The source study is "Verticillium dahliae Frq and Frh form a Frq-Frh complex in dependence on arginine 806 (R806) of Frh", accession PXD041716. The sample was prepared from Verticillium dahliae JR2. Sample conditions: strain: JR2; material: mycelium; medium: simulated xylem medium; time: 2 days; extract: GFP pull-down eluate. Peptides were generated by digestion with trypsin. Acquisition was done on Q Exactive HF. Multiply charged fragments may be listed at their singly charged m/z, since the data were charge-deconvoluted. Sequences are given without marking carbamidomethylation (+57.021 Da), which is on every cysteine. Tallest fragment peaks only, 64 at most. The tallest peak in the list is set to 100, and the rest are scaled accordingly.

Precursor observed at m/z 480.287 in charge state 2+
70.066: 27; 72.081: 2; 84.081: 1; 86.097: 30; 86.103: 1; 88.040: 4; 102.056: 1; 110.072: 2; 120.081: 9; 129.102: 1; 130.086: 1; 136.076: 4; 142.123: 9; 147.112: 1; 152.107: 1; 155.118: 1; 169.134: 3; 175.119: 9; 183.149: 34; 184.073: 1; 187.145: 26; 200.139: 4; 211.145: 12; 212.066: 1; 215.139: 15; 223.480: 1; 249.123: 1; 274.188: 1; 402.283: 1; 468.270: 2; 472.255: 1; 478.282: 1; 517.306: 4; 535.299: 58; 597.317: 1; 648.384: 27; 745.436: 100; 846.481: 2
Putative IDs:
1. ITPLGGFVR: 0.99
Modified residues: none; Calculated monoisotopic mass: 958.5600 Da; Explained intensity: 88%; Cleavages seen: 7 of 8; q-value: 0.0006; Source protein: Large ribosomal subunit protein uL3 (BJF96_g443, A0A2J8CI74); Location: 306-314; Organism: Verticillium dahliae; Order taken from the database: G6-F7
Assigned peaks:
70.066: 27 Imm-P; 72.081: 2 Imm-V; 84.081: 1 n/a; 86.097: 30 Imm-L/I; 86.103: 1 n/a; 88.040: 4 n/a; 102.056: 1 n/a; 110.072: 2 n/a; 120.081: 9 Imm-F; 129.102: 1 n/a; 130.086: 1 n/a; 136.076: 4 n/a; 142.123: 9 n/a; 147.112: 1 n/a; 152.107: 1 n/a; 155.118: 1 n/a; 169.134: 3 n/a; 175.119: 9 y1; 183.149: 34 internal-PL-CO; 184.073: 1 n/a; 187.145: 26 a2; 200.139: 4 n/a; 211.145: 12 internal-PL; 212.066: 1 n/a; 215.139: 15 b2; 223.480: 1 n/a; 249.123: 1 n/a; 274.188: 1 y2; 402.283: 1 n/a; 468.270: 2 n/a; 472.255: 1 internal-PLGGF; 478.282: 1 y4; 517.306: 4 n/a; 535.299: 58 y5; 597.317: 1 n/a; 648.384: 27 y6; 745.436: 100 y7; 846.481: 2 y8